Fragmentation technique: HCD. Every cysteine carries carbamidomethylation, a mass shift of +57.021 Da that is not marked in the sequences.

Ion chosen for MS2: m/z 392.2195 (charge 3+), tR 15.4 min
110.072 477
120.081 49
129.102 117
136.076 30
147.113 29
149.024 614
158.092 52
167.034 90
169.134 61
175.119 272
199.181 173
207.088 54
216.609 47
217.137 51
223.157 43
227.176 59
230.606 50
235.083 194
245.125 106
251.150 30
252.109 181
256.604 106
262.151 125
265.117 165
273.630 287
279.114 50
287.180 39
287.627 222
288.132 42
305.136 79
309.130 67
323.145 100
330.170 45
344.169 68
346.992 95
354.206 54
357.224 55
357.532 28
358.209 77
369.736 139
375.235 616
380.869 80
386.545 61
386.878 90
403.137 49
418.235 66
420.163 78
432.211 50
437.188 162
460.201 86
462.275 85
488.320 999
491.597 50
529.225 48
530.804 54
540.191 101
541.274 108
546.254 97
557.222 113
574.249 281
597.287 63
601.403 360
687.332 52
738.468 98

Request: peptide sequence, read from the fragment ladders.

Taking the precursor at m/z 392.2195 with its charge of 3+, we get a neutral mass of 1173.637 Da.

Reading from the C-terminal end, the y series starts at water plus a proton (19.018):
y1 175.119: +156.101 = R
y2 262.151: +87.032 = S
y3 375.235: +113.084 = L/I
y4 488.320: +113.085 = L/I
y5 601.403: +113.083 = L/I
y6 738.468: +137.065 = H
Last y -> MH+ (whole peptide): 436.18 = residues not identified by this step

b-ion ladder, read starting at the N-terminus, from a single proton (1.007):
b2 252.109: +251.102 = possibly H + N
b3 309.130: +57.021 = G
b4 437.188: +128.058 = Q
b5 574.249: +137.061 = H
b6 687.332: +113.083 = L/I

What the steps support is [251.102 Da]GQHLLLSR; they leave the rest open. Each L may be isoleucine.

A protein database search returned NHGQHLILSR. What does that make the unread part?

251.102 Da is NH, whose residues add up to 251.102.
Peptide mass: 1173.637 Da (calculated).

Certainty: almost certain
Fragment ions: 488.320 [y4], 375.235 [y3], 110.072 [immonium H], 601.403 [y5], 574.249 [b5], 175.119 [y1], 287.627 [b5++], 235.083 [b2-NH3], 252.109 [b2], 199.181 [LI-CO internal], 437.188 [b4], 369.736 [y6++], 262.151 [y2], 557.222 [b5-NH3], 245.125 [y2-NH3], 323.145 [HGQ internal], 738.468 [y6], 546.254 [a5], 462.275 [y8++], 420.163 [b4-NH3], 358.209 [y3-NH3], 344.169 [b6++], 309.130 [b3], 386.545 [parent-NH3+++], 227.176 [LI internal], 357.224 [y3-H2O], 354.206 [y9+++], 530.804 [y9++], 687.332 [b6], 158.092 [y1-NH3], 279.114 [b5-NH3++], 223.157 [HL-CO internal], 251.150 [HL internal]